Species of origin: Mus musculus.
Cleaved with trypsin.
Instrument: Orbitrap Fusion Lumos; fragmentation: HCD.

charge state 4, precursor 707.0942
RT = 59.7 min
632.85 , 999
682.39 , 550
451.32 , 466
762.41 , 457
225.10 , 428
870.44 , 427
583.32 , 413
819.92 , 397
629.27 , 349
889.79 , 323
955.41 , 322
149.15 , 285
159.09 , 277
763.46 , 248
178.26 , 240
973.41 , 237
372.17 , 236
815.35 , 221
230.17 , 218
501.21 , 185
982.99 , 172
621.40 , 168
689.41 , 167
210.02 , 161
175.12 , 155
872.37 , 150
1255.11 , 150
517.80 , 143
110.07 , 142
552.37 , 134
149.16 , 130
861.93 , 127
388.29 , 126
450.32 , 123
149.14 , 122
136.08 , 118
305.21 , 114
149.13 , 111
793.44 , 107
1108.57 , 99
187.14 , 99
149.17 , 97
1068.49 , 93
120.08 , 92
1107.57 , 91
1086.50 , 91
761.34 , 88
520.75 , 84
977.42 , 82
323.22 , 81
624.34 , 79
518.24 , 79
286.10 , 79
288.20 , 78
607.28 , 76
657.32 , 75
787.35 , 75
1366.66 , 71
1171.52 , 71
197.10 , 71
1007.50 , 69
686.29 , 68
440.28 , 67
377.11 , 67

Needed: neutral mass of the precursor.
A neutral mass of 2824.348 Da follows from (m/z − 1.00728) × 4.

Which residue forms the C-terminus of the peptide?
The residue is lysine (K).

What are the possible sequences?
* SHFEQWGTLTDC(+57.02)VVMRDPNTK(+304.21)	fairly confident, 90%

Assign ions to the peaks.
imm(H)	110.07
imm(F)	120.08
imm(W)	159.09
a2	197.10
b2	225.10
whole tag	305.21
b3	372.17
int TDC(+57.02)	377.11
y1	451.32
b4	501.21
y6^2	517.80
y2	552.37
y7^2	583.32
y8-NH3^2	624.34
b5	629.27
y8^2	632.85
y9^2	682.39
y10^2	762.41
y4	763.46
a6	787.35
b6	815.35
y11^2	819.92
y12-NH3^2	861.93
y12^2	870.44
b7	872.37
b8-H2O	955.41
b8	973.41
b9-H2O	1068.49
b9	1086.50

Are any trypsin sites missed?
1 altogether: after R16.